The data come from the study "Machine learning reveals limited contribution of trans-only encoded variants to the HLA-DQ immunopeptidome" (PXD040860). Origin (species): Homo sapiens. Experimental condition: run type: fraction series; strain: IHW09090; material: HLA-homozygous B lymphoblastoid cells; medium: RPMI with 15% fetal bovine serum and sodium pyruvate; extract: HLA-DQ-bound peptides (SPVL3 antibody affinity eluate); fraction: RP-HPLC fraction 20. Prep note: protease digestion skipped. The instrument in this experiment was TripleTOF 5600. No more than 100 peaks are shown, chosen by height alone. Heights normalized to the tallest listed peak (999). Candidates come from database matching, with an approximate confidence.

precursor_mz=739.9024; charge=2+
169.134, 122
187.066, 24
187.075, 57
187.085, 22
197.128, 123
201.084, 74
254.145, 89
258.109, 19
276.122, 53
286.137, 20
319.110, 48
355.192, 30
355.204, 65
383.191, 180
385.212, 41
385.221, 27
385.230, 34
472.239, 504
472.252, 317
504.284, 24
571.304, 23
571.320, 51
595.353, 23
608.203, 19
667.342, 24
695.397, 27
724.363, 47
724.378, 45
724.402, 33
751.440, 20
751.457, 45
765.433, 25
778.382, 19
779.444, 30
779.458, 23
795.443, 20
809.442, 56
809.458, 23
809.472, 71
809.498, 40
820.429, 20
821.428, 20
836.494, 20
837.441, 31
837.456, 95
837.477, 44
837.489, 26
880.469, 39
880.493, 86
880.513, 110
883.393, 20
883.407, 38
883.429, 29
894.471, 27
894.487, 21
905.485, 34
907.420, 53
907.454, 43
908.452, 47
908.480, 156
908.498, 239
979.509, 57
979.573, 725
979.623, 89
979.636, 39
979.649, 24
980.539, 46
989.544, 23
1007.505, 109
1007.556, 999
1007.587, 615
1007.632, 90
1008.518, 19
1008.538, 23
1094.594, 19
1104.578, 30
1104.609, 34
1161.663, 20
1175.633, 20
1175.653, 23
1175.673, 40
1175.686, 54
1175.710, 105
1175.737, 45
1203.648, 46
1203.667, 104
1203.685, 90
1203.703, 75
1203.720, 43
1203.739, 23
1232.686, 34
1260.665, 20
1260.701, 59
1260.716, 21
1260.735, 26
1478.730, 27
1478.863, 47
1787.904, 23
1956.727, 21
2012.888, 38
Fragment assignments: 201.08 y2-18; 258.11 y3-18; 276.12 y3; 286.14 int(VGE); 383.19 int(PVGE); 385.22 b3; 472.24 y5; 504.28 b10^2; 571.30 y6; 667.34 b6; 724.38 b7; 809.46 a8; 820.43 b8-17; 821.43 b8-17 isotope; 837.46 b8; 880.49 a9; 908.50 b9; 979.51 y11-18; 979.57 a10; 989.54 b10-18; 1007.56 b10; 1094.59 y12; 1104.61 b11; 1175.69 a12; 1203.69 b12; 1232.69 y13-18; 1260.70 b13
Possible sequences:
  LDRPGQGIAVPVGEA 0.99
Modified residues: none
Elemental formula: C64H107N19O21
Theoretical neutral mass: 1477.7889 Da
Intensity explained: 46%
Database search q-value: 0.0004
Organism: Homo sapiens